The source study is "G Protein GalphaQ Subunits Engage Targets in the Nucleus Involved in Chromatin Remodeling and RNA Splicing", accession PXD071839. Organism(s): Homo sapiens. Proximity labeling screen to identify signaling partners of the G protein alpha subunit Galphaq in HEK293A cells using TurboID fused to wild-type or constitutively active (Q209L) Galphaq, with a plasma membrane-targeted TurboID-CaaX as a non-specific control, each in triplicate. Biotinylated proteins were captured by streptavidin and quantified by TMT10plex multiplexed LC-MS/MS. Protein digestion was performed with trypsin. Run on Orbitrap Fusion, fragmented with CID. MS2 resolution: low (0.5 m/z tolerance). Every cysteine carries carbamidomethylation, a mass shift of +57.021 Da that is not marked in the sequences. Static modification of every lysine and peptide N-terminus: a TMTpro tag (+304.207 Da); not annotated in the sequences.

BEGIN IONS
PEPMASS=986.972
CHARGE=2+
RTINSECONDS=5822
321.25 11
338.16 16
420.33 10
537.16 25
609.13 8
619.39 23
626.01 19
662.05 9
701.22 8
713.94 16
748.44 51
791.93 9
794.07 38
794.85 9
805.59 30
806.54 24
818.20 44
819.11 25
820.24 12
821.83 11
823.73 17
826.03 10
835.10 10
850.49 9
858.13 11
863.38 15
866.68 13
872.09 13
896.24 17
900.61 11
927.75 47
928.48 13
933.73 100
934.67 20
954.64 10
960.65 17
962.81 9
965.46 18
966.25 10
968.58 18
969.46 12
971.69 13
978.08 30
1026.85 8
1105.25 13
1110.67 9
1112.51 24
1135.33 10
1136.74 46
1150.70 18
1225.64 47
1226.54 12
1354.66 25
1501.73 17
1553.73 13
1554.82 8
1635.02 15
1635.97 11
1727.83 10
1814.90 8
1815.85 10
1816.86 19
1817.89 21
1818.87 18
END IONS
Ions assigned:
ion	m/z
y6	748.44
y7	863.38
y10	1150.70
y14	1553.73
b1	420.33
b8	1110.67
b9	1225.64
b10	1354.66
b11	1501.73
b13	1727.83
b5-H2O	805.59
y5 or b3-H2O	619.39
precursor-H2O²⁺	978.08
b9+i	1226.54
y14+i	1554.82
Possible identities:
1) DCGSVSTVDEFPEAR | 0.99
PTMs: only the fixed ones | Elemental formula: C76[13C]7H130N20[15N]2O31S | Theoretical neutral mass: 1971.9169 Da | From protein: OTU domain-containing protein 4 (OTUD4, Q01804) | Residues: 902-916 | Stretches of unproven order: C2-V5, S6-V8, P12-E13, A14-R15